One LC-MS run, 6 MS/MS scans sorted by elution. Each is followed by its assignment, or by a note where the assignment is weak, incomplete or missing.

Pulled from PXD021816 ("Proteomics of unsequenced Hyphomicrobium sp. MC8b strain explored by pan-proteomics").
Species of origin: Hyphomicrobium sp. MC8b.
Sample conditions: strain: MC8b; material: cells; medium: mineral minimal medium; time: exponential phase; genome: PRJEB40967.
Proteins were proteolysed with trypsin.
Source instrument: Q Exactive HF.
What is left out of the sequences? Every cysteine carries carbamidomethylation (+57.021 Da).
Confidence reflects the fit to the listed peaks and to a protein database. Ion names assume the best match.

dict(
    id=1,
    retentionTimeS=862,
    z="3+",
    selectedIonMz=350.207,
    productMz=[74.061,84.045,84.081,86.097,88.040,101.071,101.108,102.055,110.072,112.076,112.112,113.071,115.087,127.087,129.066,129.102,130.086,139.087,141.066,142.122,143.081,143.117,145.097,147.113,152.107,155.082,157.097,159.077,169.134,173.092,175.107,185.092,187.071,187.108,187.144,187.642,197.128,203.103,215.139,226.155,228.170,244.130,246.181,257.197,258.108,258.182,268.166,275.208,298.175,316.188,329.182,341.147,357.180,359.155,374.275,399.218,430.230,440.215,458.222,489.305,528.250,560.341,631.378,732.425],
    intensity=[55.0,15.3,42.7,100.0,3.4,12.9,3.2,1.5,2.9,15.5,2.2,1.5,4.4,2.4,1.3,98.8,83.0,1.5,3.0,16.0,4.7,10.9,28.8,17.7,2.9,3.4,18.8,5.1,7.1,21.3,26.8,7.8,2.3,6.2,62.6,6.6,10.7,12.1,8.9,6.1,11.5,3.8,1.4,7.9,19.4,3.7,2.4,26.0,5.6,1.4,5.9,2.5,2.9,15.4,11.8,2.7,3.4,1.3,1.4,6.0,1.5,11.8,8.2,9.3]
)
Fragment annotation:
y1 +K 147.113
y1²⁺ 74.061
y2 +K 275.208
y3 +V 374.275
y3²⁺ 187.642
y4 +D 489.305
y5 +A 560.341
y6 +A 631.378
y7 +T 732.425
b2 +TT 203.103
b3 +I 316.188
y1-H2O 129.102
y1-NH3 130.086
y2-H2O 257.197
y2-NH3 258.182
b2-H2O 185.092
b3-H2O 298.175
a2 175.107
internal AA-CO 115.087
internal AA 143.081
internal TA-CO 145.097
internal TA-H2O 155.082
internal AD-CO 159.077
internal TA 173.092
internal AD 187.071
internal TI-CO 187.144
internal TI-H2O 197.128
internal TI 215.139
internal VK 228.170
internal TAA 244.130
internal AAD 258.108
internal TAAD 359.155
imm. K-NH3 84.081
imm. L/I 86.097
imm. D 88.040
imm. K 101.108
Best candidate: TTITAADVKK at M+1, probability 0.99
Molecular formula: C45H82N12O16 | Calculated mass: 1046.5972 Da | Order taken from the database: none

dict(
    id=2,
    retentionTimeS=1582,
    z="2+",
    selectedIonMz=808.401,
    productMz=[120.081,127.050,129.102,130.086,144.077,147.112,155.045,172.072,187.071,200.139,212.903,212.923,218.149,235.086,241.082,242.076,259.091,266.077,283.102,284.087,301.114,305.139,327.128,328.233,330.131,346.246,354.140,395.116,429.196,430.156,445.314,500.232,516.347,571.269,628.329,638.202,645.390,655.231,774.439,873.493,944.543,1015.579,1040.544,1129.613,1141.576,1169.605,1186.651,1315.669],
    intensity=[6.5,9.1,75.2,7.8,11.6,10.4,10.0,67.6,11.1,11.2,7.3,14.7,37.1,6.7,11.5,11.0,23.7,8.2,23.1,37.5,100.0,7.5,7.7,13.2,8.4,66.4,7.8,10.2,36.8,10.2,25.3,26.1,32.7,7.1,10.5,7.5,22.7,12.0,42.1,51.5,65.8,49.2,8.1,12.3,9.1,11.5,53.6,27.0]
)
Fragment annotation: -
Best candidate: no reliable match

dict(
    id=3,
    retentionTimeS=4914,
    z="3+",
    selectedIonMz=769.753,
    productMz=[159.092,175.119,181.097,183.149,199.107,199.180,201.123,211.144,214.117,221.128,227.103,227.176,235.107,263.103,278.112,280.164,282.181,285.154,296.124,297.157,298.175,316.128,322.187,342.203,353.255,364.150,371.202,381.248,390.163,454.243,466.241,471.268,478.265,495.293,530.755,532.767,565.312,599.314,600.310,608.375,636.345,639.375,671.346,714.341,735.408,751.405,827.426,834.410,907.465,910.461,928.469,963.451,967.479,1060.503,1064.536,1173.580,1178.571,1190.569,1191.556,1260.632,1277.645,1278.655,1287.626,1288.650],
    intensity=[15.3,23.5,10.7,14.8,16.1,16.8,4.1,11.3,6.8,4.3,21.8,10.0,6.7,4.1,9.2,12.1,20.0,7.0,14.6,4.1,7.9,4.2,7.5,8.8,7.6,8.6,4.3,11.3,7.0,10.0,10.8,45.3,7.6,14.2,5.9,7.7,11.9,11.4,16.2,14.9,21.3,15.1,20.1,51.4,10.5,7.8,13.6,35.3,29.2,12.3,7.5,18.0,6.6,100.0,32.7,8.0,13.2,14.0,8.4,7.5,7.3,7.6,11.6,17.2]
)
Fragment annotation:
y1 +R 175.119
y4 +PAQ 471.268
y5 +E 600.310
y6 +A 671.346
y7 +Y 834.410
y8 +E 963.451
y9 +P 1060.503
y9²⁺ 530.755
y10 +L 1173.580
y11 +N 1287.626
b2 +LL 227.176
b3 +D 342.203
y4-NH3 454.243
a2 199.180
internal PIA 282.181
internal PAQ 297.157
internal EYA 364.150
internal VPIA 381.248
internal PEY 390.163
Best candidate: LLDPSVPIAINLPEYAEPAQR at M+1, probability 0.99
Molecular formula: C105H168N26O32 | Calculated mass: 2305.2318 Da | Order taken from the database: P4-I10, P18-Q20

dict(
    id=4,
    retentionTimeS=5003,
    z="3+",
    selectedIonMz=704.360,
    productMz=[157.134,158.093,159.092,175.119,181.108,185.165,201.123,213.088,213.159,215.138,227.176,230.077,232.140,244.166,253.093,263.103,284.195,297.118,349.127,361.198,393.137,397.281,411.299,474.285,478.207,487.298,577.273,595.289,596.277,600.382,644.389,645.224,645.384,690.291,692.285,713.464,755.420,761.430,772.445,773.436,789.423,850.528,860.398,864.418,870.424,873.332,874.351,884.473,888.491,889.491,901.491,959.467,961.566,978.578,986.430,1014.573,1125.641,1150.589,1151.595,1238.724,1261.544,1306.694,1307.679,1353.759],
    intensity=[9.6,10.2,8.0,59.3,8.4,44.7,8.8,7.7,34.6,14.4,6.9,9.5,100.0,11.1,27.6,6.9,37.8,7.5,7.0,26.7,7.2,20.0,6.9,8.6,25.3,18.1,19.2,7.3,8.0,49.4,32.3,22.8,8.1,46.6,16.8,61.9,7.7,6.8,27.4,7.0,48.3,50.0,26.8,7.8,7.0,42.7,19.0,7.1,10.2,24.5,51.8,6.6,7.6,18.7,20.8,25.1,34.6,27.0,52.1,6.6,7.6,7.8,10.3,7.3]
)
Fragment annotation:
y1 +R 175.119
y2 +G 232.140
y4 +MD 478.207
y5²⁺ +D 297.118
y6 +P 690.291
y8 +GL 860.398
y9 +V 959.467
b3²⁺ +TGR 158.093
b5 +FD 577.273
b7 +LV 789.423
b8 +V 888.491
b10 +FD 1150.589
b12 +VG 1306.694
a7 761.430
internal GRF 361.198
b8 iso1 889.491
b10 iso1 1151.595
Best candidate: TGRFDLVVFDVGLPDMDGR at M+2, probability 0.99
Molecular formula: C93H145N25O29S | Calculated mass: 2108.0361 Da | Order taken from the database: T1-R3, F4-D5, L6-V7, F9-D10, M16-D17

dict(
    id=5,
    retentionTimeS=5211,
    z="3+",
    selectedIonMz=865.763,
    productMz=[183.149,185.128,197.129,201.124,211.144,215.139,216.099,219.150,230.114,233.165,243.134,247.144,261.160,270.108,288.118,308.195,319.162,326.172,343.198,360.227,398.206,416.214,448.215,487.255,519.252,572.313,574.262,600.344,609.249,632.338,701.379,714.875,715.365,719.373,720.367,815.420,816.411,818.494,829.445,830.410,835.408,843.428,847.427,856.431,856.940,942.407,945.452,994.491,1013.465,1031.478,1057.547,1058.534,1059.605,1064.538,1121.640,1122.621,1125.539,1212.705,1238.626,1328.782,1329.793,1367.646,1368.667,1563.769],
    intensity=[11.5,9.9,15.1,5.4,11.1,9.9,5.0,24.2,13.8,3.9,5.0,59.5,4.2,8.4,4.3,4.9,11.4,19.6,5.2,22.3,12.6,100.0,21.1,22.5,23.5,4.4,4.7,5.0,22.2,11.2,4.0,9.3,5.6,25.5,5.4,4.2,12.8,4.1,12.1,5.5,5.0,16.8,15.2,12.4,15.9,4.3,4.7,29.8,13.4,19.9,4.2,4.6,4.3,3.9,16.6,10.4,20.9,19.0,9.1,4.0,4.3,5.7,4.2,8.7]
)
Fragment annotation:
y4 448.215
y5 +A 519.252
y6 +L 632.338
y7 +S 719.373
y8 +Q 847.427
y9 +F 994.491
y10 +M 1125.539
y11 +I 1238.626
y12 +E 1367.646
y14 +PV 1563.769
b2 +TQ 230.114
b3 +L 343.198
b5 +AC 574.262
b10 1031.478
y4-NH3²⁺ 216.099
y8-NH3 830.410
y18-H2O²⁺ 945.452
b3-NH3 326.172
b10-H2O 1013.465
Best candidate: TQLACLESGAPVEIMFQSLAGTDR at M+1, probability 0.99
Molecular formula: C110H180N30O38S2 | Calculated mass: 2593.2516 Da | Order taken from the database: T1-Q2, A4-C5, L6-A10, P11-V12, G21-R24

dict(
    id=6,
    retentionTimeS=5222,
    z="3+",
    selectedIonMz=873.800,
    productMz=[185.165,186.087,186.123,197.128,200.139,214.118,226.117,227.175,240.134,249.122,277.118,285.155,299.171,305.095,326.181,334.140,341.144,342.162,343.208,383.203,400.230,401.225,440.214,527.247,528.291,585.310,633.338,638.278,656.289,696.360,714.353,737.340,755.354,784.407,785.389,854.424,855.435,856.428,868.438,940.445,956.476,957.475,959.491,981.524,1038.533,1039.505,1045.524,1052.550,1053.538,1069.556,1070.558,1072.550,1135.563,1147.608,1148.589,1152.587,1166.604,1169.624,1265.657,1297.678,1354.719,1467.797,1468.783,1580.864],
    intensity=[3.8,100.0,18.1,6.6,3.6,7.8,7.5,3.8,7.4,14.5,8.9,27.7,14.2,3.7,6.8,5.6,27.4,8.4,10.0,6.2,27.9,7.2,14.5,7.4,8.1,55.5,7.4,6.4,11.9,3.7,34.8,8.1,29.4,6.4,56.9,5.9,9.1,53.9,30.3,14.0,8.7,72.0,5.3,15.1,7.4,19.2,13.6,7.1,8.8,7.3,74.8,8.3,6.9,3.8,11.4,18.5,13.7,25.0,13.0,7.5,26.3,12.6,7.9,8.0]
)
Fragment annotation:
y3 +PAR 343.208
y4 +G 400.230
y5 +Q 528.291
y6 +G 585.310
y7 +Q[Deamidated] 714.353
y8 +A 785.389
y9 +A 856.428
y10 +T 957.475
y11 +L 1070.558
y12 +V 1169.624
y13 +Q 1297.678
y14 +G 1354.719
y15 +L 1467.797
y16 +I 1580.864
b2 +AN 186.087
b3 +V 285.155
b10 940.445
b11 +V 1039.505
b12 +I 1152.587
y3-NH3 326.181
y4-NH3 383.203
y11-H2O 1052.550
y11-NH3 1053.538
b12-NH3 1135.563
internal NV-CO 186.123
internal VP 197.128
internal NV 214.118
internal PAG 226.117
internal IL 227.175
internal LGQ 299.171
internal PAGD 341.144
internal PAGDV 440.214
internal PAGDVS 527.247
Best candidate: ANVPAGDVSEVILGQVLTAAQ[Deamidated]GQGPAR, probability 0.99
Molecular formula: C112H187N33O39 | Calculated mass: 2618.3664 Da | Order taken from the database: A1-N2, P4-E10, P25-R27